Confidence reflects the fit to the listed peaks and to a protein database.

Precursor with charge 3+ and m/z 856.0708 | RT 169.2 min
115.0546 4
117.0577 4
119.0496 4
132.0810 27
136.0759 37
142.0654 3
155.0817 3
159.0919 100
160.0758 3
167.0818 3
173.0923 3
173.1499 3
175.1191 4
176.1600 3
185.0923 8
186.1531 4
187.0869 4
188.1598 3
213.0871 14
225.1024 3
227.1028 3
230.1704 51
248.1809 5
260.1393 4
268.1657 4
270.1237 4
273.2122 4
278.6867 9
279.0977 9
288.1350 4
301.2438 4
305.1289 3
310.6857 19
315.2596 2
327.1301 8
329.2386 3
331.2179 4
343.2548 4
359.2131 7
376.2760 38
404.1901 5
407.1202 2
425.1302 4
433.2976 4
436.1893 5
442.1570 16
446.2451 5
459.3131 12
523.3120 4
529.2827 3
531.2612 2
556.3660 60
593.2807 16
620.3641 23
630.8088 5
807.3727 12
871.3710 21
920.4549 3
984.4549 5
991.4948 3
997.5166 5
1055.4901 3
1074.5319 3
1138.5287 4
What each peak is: 376.28 y1+ | 523.31 y2+ | 620.36 y3+ | 310.69 y3++ | 531.26 y7++ | 359.21 b1+ | 446.25 b2+ | 593.28 b3+ | 871.37 b5+ | 984.45 b6+ | 1055.49 b7+ | 459.31 y2-CH4SO+ | 556.37 y3-CH4SO+ | 278.69 y3-CH4SO++ | 997.52 y7-CH4SO+ | 529.28 b3-CH4SO+ | 807.37 b5-CH4SO+ | 920.45 b6-CH4SO+ | 991.49 b7-CH4SO+ | 1138.53 b8-H2O+ | 331.22 a1+ | 155.08 int AT-H2O | 173.09 int AT | 185.09 int PD-CO | 213.09 int PD | 260.14 int TW-CO | 270.12 int TW-H2O | 279.10 int YD | 288.14 int TW | 327.13 int PDN | 442.16 int PDND | 136.08 immonium Y | 159.09 immonium W | 230.17 cleaved tag
Candidate: (tmt)-ESM(ox)YDLATWYPDNDPM(ox)K(tmt) (0.99)
Chemical formula: C108[13C]8H170N22[15N]2O37S2 | Mass error: +3.8 ppm | Explained intensity: 80% | Backbone bonds with an ion: 10 of 16 | Protein: phosphopyruvate hydratase (ENO1, R1ELY8) | Taxon: Emiliania huxleyi | Observed mass: 2565.191 Da

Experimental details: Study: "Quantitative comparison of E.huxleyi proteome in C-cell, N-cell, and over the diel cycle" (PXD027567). Sample organism: Emiliania huxleyi. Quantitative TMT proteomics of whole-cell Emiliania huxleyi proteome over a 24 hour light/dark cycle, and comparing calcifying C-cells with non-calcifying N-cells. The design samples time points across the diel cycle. Enzyme: trypsin. The measurements used Q Exactive HF as the mass spectrometer and HCD for fragmentation.